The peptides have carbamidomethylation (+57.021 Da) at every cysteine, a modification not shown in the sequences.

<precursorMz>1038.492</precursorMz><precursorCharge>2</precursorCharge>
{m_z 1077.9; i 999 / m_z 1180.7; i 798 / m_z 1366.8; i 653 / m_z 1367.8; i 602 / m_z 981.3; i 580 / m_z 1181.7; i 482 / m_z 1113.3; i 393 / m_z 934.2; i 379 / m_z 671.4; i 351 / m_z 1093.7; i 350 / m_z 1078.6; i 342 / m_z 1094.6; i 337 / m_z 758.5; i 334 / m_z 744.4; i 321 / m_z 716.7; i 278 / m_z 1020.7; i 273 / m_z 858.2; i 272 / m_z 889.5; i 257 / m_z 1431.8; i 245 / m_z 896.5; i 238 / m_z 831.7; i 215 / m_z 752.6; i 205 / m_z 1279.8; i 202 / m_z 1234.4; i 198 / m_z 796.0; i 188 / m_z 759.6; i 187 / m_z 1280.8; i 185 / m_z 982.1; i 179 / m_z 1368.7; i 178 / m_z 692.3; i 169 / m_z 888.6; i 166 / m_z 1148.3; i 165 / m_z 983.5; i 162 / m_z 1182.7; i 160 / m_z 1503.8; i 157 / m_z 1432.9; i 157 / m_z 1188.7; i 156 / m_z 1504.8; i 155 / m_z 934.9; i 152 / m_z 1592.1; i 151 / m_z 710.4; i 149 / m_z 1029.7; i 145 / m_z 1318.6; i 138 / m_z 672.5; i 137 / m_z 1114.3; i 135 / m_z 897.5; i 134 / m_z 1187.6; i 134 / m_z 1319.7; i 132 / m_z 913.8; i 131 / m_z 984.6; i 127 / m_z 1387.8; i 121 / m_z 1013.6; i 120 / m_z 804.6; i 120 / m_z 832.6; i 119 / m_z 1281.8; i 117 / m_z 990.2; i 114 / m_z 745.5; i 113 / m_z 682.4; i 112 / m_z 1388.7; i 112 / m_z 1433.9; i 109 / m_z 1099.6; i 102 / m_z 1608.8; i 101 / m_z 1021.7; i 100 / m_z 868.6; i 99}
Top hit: DWLASHWSGFMSPAQLSR (99%)
Mods: none
Formula: C94H134N26O26S
Calculated monoisotopic mass: 2074.9683 Da
Intensity explained: 50%
Cleavages seen: 10 of 17
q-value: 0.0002
Species: Chlamydomonas reinhardtii
Precursor neutral mass: 2074.969 Da
Assigned peaks: y6 (671.4), y6 M+1 (672.5), a6 (682.4), b6-H2O (692.3), b6 (710.4), y13++ (752.6), y7 (758.5), y7 M+1 (759.6), y14++ (796.0), y15++ (831.7), a7 (868.6), y8 (889.5), b7 (896.5), b7 M+1 (897.5), y17++ (981.3), b8 (983.5), b8 M+1 (984.6), parent-H2O++ (1029.7), y10 (1093.7), y11 (1180.7), y11 M+1 (1181.7), b10 (1187.6), b11 (1318.6), b11 M+1 (1319.7), y12 (1366.8), y12 M+1 (1367.8), y13 (1503.8), y13 M+1 (1504.8)

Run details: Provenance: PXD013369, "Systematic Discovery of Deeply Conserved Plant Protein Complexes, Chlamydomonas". The material is from Chlamydomonas reinhardtii. Sample conditions: run type: fraction series; strain: UTEX 2337 (cell wall-less); material: whole cells; extract: nuclear extract (CelLytic PN kit); method: size exclusion fractionation (BioSep-SEC-s4000), Orbitrap Fusion; fraction: 27. Digestion protease: trypsin. Fragment m/z values are accurate only to about 0.5.